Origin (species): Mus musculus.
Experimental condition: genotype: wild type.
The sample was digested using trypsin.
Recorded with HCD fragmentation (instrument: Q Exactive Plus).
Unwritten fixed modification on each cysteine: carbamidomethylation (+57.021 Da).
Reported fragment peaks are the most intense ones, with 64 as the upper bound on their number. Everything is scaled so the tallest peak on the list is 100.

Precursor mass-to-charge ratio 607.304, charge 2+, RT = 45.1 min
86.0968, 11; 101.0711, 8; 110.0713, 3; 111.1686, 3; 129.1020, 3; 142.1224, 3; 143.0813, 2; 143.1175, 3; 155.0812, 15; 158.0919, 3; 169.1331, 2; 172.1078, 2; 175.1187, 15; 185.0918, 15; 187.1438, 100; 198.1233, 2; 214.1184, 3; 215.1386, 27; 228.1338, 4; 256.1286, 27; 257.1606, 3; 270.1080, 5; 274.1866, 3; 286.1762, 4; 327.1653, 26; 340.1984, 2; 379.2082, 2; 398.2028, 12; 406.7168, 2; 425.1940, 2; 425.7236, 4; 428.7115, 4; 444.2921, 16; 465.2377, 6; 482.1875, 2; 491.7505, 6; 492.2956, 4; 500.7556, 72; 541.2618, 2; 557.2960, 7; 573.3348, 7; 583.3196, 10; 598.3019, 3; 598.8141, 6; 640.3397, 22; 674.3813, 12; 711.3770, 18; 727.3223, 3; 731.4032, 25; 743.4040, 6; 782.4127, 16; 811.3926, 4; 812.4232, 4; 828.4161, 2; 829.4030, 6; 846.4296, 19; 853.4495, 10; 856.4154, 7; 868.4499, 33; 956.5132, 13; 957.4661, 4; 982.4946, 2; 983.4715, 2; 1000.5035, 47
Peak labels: -
Best hit: no confident match
Precursor neutral mass: 1212.593 Da